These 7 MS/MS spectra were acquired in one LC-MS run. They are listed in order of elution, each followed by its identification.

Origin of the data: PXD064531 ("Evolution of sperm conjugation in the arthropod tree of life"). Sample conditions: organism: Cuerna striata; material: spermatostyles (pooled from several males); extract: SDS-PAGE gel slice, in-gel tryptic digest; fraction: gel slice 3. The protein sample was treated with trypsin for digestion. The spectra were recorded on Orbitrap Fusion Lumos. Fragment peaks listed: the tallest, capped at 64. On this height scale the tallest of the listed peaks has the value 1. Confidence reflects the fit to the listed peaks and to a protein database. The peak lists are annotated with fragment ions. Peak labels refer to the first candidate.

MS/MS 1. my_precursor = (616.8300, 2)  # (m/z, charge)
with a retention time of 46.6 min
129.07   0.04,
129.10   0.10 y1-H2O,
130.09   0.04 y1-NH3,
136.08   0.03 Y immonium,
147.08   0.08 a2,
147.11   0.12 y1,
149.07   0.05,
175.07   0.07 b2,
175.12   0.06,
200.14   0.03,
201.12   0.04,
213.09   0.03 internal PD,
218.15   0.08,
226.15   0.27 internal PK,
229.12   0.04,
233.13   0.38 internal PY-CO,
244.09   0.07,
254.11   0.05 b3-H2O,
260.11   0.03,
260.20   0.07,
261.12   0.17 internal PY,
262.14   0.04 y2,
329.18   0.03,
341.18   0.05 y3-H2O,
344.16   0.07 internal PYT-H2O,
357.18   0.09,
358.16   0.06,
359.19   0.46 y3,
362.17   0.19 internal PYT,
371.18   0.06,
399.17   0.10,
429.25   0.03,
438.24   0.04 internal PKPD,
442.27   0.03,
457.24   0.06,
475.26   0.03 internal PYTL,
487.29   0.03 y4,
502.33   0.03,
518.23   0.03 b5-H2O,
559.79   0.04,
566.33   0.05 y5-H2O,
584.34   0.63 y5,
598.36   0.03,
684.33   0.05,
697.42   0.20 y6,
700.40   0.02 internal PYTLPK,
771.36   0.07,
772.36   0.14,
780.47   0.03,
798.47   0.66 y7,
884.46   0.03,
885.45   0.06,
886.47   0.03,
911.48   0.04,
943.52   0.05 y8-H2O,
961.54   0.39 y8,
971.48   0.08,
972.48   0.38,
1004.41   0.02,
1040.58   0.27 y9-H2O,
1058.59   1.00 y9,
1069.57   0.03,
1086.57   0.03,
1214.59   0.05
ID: SSPYTLPKPDK (0.99)
Matched intensity: 73%; Cleavages seen: 9 of 10; Protein: Cilia-and flagella-associated protein 96 (g.48481, A0A1B6FZX7); Position in protein: 248-258

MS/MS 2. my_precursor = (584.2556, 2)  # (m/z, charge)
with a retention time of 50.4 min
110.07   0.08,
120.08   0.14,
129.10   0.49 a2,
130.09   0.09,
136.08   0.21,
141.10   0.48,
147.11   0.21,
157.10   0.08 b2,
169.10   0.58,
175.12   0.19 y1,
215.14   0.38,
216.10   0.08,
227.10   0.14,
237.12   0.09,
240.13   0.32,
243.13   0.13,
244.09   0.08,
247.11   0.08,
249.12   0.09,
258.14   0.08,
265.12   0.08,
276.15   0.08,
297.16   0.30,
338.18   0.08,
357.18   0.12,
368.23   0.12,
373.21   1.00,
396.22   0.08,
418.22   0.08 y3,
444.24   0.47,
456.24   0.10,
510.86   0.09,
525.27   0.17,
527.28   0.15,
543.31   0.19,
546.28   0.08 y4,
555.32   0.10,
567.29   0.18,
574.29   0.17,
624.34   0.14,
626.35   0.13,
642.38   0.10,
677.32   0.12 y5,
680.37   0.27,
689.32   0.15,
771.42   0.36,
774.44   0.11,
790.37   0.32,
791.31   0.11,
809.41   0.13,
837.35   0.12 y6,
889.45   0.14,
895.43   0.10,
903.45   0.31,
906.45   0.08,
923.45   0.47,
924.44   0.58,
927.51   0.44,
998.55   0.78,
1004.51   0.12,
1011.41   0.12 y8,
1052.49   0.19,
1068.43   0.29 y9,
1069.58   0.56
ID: VGSSC(cam)MQGWR (0.90)
Matched intensity: 11%; Cleavages seen: 7 of 9; Protein: protein-serine/threonine phosphatase (g.22182, A0A1B6F2S9); Position in protein: 24-33

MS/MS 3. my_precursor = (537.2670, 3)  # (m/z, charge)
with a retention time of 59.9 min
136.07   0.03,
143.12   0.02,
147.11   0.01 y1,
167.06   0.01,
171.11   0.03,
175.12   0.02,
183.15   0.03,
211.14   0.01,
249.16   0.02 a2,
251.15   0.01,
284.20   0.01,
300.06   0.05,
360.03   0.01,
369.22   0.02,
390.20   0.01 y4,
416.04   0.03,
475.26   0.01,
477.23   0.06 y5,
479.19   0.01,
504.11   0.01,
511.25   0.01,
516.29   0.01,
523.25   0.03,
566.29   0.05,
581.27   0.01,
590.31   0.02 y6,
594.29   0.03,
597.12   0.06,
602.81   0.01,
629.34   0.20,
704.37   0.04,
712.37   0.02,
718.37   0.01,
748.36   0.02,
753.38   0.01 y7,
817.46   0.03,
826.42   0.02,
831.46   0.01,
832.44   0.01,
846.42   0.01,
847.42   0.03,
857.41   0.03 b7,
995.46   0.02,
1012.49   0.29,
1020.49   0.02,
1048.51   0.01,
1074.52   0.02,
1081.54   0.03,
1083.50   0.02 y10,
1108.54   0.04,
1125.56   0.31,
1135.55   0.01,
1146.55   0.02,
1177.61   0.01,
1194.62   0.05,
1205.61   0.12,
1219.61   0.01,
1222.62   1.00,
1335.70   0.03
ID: YILHNTDYISGGEK (0.90)
Matched intensity: 6%; Cleavages seen: 6 of 13; Protein: 2-oxoglutarate dehydrogenase, mitochondrial (g.20848, A0A1B6EUW2); Position in protein: 172-185

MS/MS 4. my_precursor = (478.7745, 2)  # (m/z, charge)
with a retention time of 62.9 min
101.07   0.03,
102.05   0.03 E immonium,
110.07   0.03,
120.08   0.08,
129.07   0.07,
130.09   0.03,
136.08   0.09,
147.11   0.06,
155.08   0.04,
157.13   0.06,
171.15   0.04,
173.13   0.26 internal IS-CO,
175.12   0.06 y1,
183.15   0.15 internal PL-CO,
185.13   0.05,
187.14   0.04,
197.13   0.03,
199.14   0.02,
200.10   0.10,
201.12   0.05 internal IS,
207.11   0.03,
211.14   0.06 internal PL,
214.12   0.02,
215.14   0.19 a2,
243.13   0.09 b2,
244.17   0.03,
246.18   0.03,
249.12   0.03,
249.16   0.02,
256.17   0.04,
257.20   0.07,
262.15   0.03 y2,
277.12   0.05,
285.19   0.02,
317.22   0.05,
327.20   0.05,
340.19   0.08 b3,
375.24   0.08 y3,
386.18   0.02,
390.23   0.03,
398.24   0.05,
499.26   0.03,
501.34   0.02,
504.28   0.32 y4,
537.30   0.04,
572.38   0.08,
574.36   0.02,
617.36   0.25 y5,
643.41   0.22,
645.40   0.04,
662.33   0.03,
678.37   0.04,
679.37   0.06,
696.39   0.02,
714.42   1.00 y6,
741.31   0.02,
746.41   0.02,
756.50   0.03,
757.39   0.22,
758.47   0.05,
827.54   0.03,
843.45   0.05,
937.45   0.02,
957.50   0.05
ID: LEPLEISR (0.99)
Matched intensity: 52%; Cleavages seen: 6 of 7; Protein: Uncharacterized protein (g.25620, A0A1B6G1U0); Position in protein: 18-25
Further peaks fit a co-eluting peptide: GAALAAAIAVK, 2+, precursor 478.30. Ions: 129.07 b2; 147.11 y1; 200.10 b3; 246.18 y2; 317.22 y3; 501.34 y5; 572.38 y6; 643.41 y7; 756.50 y8; 827.54 y9

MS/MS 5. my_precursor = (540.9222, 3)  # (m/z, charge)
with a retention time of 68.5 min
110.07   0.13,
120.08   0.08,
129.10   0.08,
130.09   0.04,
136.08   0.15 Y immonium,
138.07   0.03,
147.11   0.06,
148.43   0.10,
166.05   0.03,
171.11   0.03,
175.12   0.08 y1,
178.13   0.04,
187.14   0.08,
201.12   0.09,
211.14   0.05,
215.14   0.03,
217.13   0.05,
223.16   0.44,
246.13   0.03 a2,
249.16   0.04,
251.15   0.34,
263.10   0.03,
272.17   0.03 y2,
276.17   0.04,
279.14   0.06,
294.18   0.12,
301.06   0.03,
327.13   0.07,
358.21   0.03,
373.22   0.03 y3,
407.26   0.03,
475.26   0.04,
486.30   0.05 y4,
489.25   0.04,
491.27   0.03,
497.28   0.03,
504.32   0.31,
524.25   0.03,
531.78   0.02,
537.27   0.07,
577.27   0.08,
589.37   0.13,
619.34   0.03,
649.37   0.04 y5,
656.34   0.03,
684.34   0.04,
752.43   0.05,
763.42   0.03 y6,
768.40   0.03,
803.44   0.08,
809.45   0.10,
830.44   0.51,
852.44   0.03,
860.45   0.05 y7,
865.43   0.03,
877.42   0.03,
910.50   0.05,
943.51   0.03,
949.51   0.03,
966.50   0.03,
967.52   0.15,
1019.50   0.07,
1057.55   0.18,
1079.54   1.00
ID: C(cam)LC(cam)ETPPNYLTPR (0.90)
Matched intensity: 8%; Cleavages seen: 7 of 12; Protein: Cytosol aminopeptidase (g.23098, A0A1B6G7K8); Position in protein: 192-204
Further peaks fit a co-eluting peptide: HLPNDPLFK, 2+, precursor 540.80. Ions: 147.11 y1; 251.15 b2; 294.18 y2; 407.26 y3; 504.32 y4; 577.27 b5; 830.44 y7

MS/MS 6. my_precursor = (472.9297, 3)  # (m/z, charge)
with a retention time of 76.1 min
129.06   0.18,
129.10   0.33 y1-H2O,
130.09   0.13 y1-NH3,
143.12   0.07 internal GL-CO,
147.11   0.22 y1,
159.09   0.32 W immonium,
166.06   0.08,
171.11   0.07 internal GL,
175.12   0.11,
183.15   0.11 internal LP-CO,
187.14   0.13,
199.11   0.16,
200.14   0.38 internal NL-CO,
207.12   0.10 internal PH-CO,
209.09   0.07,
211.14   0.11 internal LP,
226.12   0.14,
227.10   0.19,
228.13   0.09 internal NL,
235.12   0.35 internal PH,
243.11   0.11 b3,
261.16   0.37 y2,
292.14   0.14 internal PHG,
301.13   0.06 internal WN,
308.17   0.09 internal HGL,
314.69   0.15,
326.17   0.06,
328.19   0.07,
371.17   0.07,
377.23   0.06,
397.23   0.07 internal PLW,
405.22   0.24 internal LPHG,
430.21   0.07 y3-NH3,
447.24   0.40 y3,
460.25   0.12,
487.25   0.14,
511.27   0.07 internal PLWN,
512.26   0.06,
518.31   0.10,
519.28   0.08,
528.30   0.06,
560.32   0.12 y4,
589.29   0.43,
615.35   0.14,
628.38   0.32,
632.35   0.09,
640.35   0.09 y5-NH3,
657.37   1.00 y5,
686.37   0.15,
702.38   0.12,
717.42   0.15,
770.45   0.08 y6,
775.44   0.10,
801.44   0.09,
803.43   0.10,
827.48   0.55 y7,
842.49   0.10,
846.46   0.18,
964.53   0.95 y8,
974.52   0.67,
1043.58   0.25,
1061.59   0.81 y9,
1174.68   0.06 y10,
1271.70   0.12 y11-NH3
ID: GANLPHGLPLWNK (0.99)
Matched intensity: 61%; Cleavages seen: 10 of 12

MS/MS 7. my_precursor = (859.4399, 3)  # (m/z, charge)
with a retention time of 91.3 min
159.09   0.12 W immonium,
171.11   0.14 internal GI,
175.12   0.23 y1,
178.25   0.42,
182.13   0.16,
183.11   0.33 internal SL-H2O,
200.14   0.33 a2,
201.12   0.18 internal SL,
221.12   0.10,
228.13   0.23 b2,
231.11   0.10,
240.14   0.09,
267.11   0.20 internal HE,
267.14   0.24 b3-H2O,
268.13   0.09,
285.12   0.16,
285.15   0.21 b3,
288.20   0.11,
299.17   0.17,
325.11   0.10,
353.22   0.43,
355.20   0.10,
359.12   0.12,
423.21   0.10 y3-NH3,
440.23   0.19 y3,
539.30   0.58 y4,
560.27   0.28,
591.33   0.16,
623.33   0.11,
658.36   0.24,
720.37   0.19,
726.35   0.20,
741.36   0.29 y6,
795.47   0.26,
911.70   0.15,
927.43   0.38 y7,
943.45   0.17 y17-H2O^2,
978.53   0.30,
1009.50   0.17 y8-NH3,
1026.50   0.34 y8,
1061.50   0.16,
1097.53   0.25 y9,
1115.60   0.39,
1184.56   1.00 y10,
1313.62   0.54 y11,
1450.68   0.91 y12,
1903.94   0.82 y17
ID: QVGIQFPGSLVHESAVWSDVHQR (0.99)
Matched intensity: 63%; Cleavages seen: 13 of 22